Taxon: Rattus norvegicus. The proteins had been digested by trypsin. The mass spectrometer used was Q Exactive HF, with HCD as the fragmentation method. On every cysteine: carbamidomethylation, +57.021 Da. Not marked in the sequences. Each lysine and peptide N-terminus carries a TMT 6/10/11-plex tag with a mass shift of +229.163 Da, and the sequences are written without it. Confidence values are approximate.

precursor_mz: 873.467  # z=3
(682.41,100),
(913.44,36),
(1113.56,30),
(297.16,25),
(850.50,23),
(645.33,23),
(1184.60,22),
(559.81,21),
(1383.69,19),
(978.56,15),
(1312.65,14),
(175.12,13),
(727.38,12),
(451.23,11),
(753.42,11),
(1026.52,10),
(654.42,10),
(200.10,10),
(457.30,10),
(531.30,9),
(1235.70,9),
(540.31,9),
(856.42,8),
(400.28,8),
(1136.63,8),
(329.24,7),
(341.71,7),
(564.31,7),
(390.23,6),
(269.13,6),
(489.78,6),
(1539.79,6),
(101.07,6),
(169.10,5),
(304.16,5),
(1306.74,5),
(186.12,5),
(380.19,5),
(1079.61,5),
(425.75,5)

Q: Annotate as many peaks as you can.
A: 175.12 = y1 | 304.16 = y2 | 451.23 = y3 | 564.31 = y4 | 727.38 = y5 | 856.42 = y6 | 913.44 = y7 | 1026.52 = y8 | 1113.56 = y9 | 1184.60 = y10 | 1312.65 = y11 | 1383.69 = y12 | 1539.79 = y14 | 329.24 = b1 | 400.28 = b2 | 457.30 = b3 | 682.41 = b5 | 850.50 = b7 | 978.56 = b8 | 1079.61 = b9 | 1136.63 = b10 | 1235.70 = b11 | 1306.74 = b12 | 654.42 = a5 | 169.10 = int(PA) | 200.10 = int(AQ) | 297.16 = int(QPA) | 380.19 = int(GPQP) | 101.07 = immonium Q

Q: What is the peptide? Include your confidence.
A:
  VAGPQPAQTGVAQASLGEYLFER (confident, 99%)

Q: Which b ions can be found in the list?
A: b1, b2, b3, b5, b7, b8, b9, b10, b11 and b12.

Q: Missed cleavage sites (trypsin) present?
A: None were missed.

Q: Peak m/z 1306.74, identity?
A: At m/z 1306.74: b12, corresponding to the first 12 residues (VAGPQPAQTGVA), charge 1+.

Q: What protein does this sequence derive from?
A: Ferritin light chain 1 (Ftl1, P02793), residues 155 to 177; it is shared, with other genes numbering 5.